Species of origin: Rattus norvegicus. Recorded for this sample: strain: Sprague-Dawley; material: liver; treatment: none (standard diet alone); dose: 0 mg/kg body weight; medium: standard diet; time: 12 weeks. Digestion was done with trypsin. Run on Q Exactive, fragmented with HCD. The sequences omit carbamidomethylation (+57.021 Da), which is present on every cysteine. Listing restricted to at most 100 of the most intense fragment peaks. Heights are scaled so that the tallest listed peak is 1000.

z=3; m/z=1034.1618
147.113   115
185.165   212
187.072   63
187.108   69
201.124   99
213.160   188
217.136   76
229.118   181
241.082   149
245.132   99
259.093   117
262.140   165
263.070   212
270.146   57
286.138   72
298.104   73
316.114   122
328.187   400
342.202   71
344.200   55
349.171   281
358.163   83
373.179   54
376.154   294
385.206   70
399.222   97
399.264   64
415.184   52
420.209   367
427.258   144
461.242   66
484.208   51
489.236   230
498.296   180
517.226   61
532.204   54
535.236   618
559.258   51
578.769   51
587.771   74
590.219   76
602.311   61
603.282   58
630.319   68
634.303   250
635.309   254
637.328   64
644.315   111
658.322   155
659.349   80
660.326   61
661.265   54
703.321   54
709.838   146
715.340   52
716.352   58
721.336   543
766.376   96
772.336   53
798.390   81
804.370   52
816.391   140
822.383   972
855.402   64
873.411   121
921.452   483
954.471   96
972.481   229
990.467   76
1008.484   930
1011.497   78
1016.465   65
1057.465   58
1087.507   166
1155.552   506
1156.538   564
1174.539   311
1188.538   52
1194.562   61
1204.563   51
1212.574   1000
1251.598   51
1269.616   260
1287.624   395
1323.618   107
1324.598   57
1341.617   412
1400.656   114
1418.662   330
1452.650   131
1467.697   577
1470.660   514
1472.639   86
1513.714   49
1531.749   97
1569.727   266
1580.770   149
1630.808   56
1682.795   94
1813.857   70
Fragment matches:
1212.57,y12
822.38,y8
1008.48,y10
535.24,y5
1156.54,b12-H2O
721.34,y7
1470.66,y14
1155.55,y11
921.45,y9
1341.62,y13
328.19,b3
1287.62,b13
420.21,y4
1418.66,b14
1174.54,b12
349.17,y3
1569.73,y15
1269.62,b13-H2O
634.30,y6
972.48,b10
185.17,a2
213.16,b2
229.12,LD internal
498.30,b5
1087.51,b11
262.14,y2
658.32,b6
241.08,EE-H2O internal
427.26,b4
816.39,b8
1452.65,y14-H2O
316.11,EEG internal
873.41,b9
259.09,EE internal
147.11,y1
1400.66,b14-H2O
245.13,IM internal
201.12,SI internal
1531.75,b15
399.22,LDVA internal
954.47,b10-H2O
358.16,VEE internal
990.47,y10-H2O
217.14,IM-CO internal
298.10,EEG-H2O internal
286.14,DVA internal
342.20,LVE internal
1813.86,y17
187.11,SV internal
855.40,b9-H2O
187.07,EG internal
517.23,y5-H2O
1194.56,y12-H2O
1324.60,y13-NH3
1630.81,b16
344.20,MLV internal
703.32,y7-H2O
415.18,VEEG internal
715.34,b7
804.37,y8-H2O
Proposed peptide: VLDVACGTGVDSIMLVEEGFSVTSVDASDK
Match confidence: firm
Calculated mass: 3099.4628 Da | Mass error: +0.2 ppm | Matched intensity: 77% | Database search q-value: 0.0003 | Source protein: Glycine N-methyltransferase (Gnmt, P13255) | Species: Rattus norvegicus | Observed mass: 3099.464 Da | Order not fixed by the main ion series: V1-L2